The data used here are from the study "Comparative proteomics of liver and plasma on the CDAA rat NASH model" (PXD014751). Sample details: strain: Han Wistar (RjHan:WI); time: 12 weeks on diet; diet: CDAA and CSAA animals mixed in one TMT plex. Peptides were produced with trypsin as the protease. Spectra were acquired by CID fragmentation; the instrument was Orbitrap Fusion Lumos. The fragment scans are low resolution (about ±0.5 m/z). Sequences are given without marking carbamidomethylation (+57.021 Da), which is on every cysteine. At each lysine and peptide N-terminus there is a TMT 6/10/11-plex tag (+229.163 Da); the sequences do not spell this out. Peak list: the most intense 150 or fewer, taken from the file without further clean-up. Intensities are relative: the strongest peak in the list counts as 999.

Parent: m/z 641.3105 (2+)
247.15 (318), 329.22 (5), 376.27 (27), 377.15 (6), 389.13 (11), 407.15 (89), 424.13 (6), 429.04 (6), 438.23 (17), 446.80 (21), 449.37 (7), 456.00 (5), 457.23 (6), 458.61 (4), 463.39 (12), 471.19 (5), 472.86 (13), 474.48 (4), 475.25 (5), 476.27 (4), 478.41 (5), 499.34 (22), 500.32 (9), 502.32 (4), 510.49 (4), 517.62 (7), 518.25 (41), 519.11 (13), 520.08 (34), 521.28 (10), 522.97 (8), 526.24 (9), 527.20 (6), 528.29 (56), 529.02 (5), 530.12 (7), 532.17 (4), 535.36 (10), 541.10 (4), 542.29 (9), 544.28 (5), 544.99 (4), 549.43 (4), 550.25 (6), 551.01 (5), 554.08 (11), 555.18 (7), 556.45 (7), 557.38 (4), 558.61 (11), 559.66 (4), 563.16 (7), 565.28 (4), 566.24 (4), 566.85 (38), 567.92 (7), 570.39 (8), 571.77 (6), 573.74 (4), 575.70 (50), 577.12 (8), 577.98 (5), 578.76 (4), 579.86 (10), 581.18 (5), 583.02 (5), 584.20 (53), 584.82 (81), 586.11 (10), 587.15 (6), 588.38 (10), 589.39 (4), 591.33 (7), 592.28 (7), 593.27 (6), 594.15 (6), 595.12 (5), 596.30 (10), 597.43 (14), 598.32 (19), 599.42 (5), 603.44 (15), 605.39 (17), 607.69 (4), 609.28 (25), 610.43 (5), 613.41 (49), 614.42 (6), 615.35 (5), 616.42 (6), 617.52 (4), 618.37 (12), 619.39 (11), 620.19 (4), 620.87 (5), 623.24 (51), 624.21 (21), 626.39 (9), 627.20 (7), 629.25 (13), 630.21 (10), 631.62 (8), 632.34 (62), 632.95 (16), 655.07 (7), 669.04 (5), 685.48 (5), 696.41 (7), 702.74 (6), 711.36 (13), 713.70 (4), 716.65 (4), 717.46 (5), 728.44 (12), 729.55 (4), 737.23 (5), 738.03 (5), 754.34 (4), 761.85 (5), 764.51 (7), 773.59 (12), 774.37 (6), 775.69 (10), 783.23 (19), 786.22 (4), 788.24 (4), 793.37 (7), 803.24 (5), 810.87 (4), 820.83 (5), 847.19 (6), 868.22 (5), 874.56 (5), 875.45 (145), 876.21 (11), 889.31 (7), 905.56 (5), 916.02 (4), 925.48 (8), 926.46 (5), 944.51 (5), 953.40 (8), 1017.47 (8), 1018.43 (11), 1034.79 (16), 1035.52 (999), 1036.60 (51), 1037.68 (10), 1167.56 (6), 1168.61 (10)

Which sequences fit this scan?
VGINDFCPM [0.99]

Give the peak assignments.
y2 = 247.15, y3 = 407.15, b3 = 499.34, b4 = 613.41, b6 = 875.45, b7 = 1035.52, precursor-H2O 2+ = 632.34, b3 M+1 = 500.32, b4 M+1 = 614.42, b7 M+1 = 1036.60